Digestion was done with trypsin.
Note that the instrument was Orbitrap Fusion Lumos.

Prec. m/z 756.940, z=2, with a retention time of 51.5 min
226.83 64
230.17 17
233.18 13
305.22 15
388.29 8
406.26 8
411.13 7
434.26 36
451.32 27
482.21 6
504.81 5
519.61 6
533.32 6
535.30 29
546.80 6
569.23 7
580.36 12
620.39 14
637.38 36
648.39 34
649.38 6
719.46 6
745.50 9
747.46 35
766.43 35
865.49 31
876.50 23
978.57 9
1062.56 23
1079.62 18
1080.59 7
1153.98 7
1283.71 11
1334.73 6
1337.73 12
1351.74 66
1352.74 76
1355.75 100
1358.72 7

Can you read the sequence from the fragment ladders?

Charge 2+ and m/z 756.940 put the neutral mass of the precursor at 1511.865 Da.

The y ions, taken from the C-terminus, build up from water plus a proton (19.018):
y1 451.32: +432.30 = K(+304.21)
y2 580.36: +129.04 = E
y3 637.38: +57.02 = G
y4 766.43: +129.05 = E
y5 865.49: +99.06 = V
y6 978.57: +113.08 = L/I
y7 1079.62: +101.05 = T
Final y -> MH+: 433.25 = E with the terminal +304.21

b ions read from the N-terminal end; the starting point is a proton (1.007):
b1 434.26: +433.25 = E with the terminal +304.21
b2 535.30: +101.04 = T
b3 648.39: +113.09 = L/I
b4 747.46: +99.07 = V
b5 876.50: +129.04 = E
b(n) 1062.56: +186.06 = a gap, perhaps W, or A + D, or E + G
Remaining mass between the last b ion and MH+ - H2O: 432.30 = K(+304.21)

The peptide matched here is (tmtpro)-ETLVEGEK(tmtpro); its mass is calculated as 1511.869 Da. The steps do not tell L from I, so the letters chosen there are not shown by the ladders.

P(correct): 99%
Fragment annotation:
m/z 451.32: y1
m/z 580.36: y2
m/z 637.38: y3
m/z 766.43: y4
m/z 865.49: y5
m/z 978.57: y6
m/z 1079.62: y7
m/z 434.26: b1
m/z 535.30: b2
m/z 648.39: b3
m/z 747.46: b4
m/z 876.50: b5
m/z 1062.56: b7
m/z 406.26: a1
m/z 620.39: a3
m/z 719.46: a4
m/z 305.22: intact tag